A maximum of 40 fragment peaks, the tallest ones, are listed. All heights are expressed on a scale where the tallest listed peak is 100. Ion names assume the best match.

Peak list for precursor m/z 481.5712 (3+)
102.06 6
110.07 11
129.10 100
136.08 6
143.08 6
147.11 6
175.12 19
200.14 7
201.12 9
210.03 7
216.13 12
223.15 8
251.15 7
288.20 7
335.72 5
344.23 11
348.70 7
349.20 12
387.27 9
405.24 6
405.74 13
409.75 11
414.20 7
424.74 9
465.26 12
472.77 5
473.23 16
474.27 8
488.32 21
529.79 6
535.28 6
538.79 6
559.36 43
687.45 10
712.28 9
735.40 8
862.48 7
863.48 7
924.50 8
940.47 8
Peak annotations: 175.12 (y1 +R); 288.20 (y2 +I); 387.27 (y3 +V); 488.32 (y4 +T); 559.36 (y5 +A); 687.45 (y6 +K); 344.23 (y6++); 409.75 (y7++ +M); 474.27 (y8++ +E); 538.79 (y9++ +E); 216.13 (b2 +SK); 335.72 (y6-NH3++); 465.26 (y8-H2O++); 529.79 (y9-H2O++); 102.06 (immonium E)
Shortlist:
* SKC[+47.9847]EEMKATVIR: fairly confident, 90%
Modified residues: trioxidation on C3 | Elemental formula: C57H103N17O22S2 | Matched intensity: 39% | Bonds covered: 10 of 11 | Stretches of unproven order: S1-K2

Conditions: Species listed for the study: Homo sapiens and Mus musculus. The peptides result from digestion with trypsin. Instrument for these spectra: Q Exactive.